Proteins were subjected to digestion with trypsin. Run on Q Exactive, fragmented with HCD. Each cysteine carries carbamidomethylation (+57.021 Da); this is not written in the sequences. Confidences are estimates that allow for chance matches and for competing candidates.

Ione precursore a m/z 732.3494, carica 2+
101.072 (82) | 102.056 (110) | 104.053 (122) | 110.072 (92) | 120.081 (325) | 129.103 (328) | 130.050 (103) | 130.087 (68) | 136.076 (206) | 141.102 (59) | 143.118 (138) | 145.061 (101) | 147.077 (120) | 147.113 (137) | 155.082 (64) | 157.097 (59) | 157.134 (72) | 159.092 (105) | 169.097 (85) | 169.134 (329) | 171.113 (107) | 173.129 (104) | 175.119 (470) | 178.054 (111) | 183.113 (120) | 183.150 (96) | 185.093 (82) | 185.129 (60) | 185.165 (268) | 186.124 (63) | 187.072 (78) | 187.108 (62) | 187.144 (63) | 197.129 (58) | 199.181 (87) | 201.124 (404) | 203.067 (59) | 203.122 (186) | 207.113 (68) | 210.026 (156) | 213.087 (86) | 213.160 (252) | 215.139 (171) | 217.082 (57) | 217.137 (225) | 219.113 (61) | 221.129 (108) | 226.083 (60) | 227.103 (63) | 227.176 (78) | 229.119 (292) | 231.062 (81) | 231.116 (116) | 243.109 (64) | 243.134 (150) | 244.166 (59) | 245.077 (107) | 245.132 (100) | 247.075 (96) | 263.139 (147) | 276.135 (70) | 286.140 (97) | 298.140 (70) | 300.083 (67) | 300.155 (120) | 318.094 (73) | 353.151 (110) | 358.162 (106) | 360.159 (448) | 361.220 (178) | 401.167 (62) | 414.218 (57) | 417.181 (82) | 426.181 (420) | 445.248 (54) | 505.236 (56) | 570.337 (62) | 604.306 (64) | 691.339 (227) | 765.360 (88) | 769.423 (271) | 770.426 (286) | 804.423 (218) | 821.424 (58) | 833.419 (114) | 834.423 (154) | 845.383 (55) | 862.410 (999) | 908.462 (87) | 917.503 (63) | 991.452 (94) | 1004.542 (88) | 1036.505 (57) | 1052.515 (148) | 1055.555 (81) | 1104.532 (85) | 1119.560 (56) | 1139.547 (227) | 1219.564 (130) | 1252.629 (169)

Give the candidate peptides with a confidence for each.
LMDLEPGTMDSVR
Certainty: 0.99

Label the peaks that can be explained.
E immonium (102.056), M immonium (104.053), y1 (175.119), a2 (217.137), b2 (245.132), DLE internal (358.162), b3 (360.159), y3 (361.220), y7 (765.360), y8-NH3 (845.383), y8 (862.410), y9 (991.452), y10 (1104.532), y11 (1219.564)

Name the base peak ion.
m/z 862.410 is identified as y8, representing the last 8 residues (PGTMDSVR), charge 1+.

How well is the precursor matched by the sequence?
The m/z should be 732.3471 in theory, so the error is +3.2 ppm.

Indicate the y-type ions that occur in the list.
y1, y3, y7, y8, y9, y10 and y11.

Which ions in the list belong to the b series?
b2 and b3.